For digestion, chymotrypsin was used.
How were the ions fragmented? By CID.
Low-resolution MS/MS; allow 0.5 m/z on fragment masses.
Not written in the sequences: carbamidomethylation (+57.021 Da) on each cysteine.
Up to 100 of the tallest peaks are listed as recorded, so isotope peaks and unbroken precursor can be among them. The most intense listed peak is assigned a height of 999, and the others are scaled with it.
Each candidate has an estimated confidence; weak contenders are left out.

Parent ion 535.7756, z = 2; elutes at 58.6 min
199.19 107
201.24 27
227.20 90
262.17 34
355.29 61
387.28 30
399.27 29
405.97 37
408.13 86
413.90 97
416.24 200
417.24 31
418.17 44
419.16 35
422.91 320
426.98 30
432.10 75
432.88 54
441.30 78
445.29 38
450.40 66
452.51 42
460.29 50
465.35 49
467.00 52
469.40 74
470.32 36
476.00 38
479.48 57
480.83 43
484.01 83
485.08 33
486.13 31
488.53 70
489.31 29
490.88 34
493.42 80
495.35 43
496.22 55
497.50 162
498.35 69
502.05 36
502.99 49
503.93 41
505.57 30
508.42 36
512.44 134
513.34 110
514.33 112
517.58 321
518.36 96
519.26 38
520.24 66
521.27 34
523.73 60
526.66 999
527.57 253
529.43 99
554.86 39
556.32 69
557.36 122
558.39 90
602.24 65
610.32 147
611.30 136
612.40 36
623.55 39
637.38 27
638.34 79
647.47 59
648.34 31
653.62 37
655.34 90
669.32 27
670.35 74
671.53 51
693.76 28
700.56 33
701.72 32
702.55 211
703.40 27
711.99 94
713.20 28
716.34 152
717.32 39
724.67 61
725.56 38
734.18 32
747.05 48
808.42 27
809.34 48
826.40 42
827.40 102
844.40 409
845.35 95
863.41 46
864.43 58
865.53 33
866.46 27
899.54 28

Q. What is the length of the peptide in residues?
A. 8 residues in total.

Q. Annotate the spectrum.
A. 416.24 [y3 +PHY]; 602.24 [y4 +W]; 716.34 [y5 +N]; 844.40 [y6 +Q]; 422.91 [y6++]; 227.20 [b2 +LI]; 355.29 [b3 +Q]; 655.34 [b5 +NW]; 827.40 [y6-NH3]; 637.38 [b5-H2O]; 638.34 [b5-NH3]; 199.19 [a2]; 526.66 [prec-H2O++]; 417.24 [y3 13C]; 717.32 [y5 13C]; 845.35 [y6 13C]

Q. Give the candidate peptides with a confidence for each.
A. LIQNWPHY
ID confidence: very strong, 99%
Also possible: nothing close

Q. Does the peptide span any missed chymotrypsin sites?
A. The sequence shows 1: after L1.

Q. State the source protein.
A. Peptidoglycan recognition protein 1 (PGLYRP1, O75594), residues 186 to 193.